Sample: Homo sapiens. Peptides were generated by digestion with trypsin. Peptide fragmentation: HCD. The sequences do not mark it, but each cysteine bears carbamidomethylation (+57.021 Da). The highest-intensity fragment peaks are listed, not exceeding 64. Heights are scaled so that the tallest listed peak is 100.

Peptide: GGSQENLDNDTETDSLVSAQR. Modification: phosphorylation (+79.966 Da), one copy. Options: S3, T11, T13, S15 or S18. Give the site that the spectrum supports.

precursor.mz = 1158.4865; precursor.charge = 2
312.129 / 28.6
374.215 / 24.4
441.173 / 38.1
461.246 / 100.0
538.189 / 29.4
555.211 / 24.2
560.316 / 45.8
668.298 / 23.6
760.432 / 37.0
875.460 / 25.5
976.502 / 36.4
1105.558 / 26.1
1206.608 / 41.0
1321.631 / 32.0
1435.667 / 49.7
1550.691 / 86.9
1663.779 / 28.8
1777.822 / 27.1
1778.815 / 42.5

A modification at S3 accounts for y11 at 1206.608, y13 at 1435.667 and y14 at 1550.691, whereas one at T11 does not. When tested against y11 at 1206.608, y13 at 1435.667 and y14 at 1550.691, the placement at S3 holds and the placement at T13 does not. It is S3, and not S15, that fits y11 at 1206.608, y13 at 1435.667 and y14 at 1550.691. So it is S3: GGS(ph)QENLDNDTETDSLVSAQR.

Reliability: 99%
Fragment assignments:
374.215: y3
461.246: y4
560.316: y5
760.432: y7
875.460: y8
976.502: y9
1105.558: y10
1206.608: y11
1321.631: y12
1435.667: y13
1550.691: y14
1663.779: y15
1777.822: y16
312.129: b4-98
441.173: b5-98
555.211: b6-98
668.298: b7-98
1778.815: y16 M+1